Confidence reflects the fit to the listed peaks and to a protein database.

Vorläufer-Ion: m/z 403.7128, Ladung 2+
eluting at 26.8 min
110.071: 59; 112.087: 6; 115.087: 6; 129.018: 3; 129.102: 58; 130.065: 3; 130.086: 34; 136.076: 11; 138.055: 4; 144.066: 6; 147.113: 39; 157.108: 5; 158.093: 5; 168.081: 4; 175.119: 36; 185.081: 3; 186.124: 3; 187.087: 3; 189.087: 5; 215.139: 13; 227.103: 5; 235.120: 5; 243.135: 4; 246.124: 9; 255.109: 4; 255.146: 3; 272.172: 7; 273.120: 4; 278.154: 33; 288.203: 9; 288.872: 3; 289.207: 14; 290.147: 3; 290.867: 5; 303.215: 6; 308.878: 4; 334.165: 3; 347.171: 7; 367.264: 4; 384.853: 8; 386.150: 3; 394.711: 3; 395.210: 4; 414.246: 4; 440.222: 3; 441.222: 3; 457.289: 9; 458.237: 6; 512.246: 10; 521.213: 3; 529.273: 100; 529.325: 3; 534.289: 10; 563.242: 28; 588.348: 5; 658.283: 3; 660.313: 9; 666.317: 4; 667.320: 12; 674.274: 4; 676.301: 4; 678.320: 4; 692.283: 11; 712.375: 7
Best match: RVASDMK
Match probability: 0.80
Neutral mass: 805.411 Da
Peak assignments: 147.113 y1 +K, 278.154 y2 +M, 414.246 b4, 529.273 b5 +D, 660.313 b6 +M, 129.102 y1-H2O, 130.086 y1-NH3, 512.246 b5-NH3, 394.711 precursor-H2O^2+, 112.087 imm. R-NH3

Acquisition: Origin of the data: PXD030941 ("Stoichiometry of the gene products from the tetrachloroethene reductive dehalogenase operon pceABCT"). organism=Dehalobacter restrictus. The digesting enzyme was trypsin. Spectra were recorded on Orbitrap Exploris 480 using HCD fragmentation.